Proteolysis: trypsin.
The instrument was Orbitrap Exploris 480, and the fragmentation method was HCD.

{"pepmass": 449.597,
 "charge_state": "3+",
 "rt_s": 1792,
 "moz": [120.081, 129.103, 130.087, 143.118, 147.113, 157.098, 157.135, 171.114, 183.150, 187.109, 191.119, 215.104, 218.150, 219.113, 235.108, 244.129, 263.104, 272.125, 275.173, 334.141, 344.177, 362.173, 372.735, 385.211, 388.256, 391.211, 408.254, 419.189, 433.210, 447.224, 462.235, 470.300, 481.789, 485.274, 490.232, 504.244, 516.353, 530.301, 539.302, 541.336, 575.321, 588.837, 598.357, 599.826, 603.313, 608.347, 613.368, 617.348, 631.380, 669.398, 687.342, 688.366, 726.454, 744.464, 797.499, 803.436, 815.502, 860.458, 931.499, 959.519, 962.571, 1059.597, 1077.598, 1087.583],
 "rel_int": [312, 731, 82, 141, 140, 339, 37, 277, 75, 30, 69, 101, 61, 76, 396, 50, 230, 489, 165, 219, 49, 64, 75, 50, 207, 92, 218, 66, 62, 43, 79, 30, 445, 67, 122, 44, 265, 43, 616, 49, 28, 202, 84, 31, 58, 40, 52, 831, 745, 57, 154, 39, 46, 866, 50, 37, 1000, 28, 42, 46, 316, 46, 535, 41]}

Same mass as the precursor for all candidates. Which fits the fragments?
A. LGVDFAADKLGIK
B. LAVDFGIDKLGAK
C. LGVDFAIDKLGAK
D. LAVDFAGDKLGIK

C
The b and y ion matches total 15 for A, 11 for B, 20 for C and 3 for D.

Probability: 0.99
Peaks accounted for:
815.50,y8
744.46,y7
617.35,y12²⁺
631.38,y6
129.10,y1-H2O
539.30,y10²⁺
1077.60,y10
272.13,internal-GVD
481.79,y9²⁺
235.11,internal-DF-CO
157.10,internal-GV
962.57,y9
120.08,immonium F
171.11,b2
516.35,y5
263.10,internal-DF
334.14,internal-DFA
408.25,y8²⁺
388.26,y4
588.84,y11²⁺
275.17,y3
143.12,a2
147.11,y1
215.10,internal-VD
130.09,y1-NH3
219.11,internal-FA
372.74,y7²⁺
191.12,internal-FA-CO
362.17,internal-VDF
433.21,internal-VDFA
218.15,y2
603.31,b6
613.37,y6-H2O
385.21,b4
244.13,internal-DK
726.45,y7-H2O
1059.60,y10-H2O
959.52,b9
530.30,y10-H2O²⁺
447.22,internal-DFAI
608.35,y12-H2O²⁺
187.11,internal-VD-CO
470.30,internal-IDKL
575.32,a6